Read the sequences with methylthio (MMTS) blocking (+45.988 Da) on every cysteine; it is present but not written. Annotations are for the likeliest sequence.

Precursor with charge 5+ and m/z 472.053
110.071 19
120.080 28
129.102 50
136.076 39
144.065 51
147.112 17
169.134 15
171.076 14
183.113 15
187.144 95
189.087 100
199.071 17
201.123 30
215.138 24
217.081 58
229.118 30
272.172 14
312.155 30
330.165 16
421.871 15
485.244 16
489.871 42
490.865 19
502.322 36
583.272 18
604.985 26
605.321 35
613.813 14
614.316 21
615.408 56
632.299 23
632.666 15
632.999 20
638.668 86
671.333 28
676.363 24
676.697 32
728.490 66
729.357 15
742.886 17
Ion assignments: y1 147.112, y6 729.357, y10 2+ 614.316, y12 2+ 742.886, y15 3+ 604.985, y16 3+ 638.668, y17 3+ 676.363, b2 229.118, b3 330.165, y1-H2O 129.102, b3-H2O 312.155, a2 201.123, imm H 110.071, y15 3+ isotope 605.321, y17 3+ isotope 676.697
Best hit: IDTLTSQLKELEKQEQTHSK, 90%
Modifications: none; Formula: C100H170N28O37; Cleavages seen: 8 of 19; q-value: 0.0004; From protein: LINE-1 retrotransposable element ORF2 protein (O00370)

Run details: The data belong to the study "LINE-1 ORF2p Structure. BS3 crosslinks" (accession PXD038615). Derived from Homo sapiens. Recombinant full-length ORF2p (expressed in Sf9 insect cells) cross-linked with BS3, digested, analysed by LC-MS/MS on an Orbitrap Exploris 480 for cross-link identification. The peptides result from digestion with trypsin. Instrument = Orbitrap Exploris 480; fragmentation = HCD.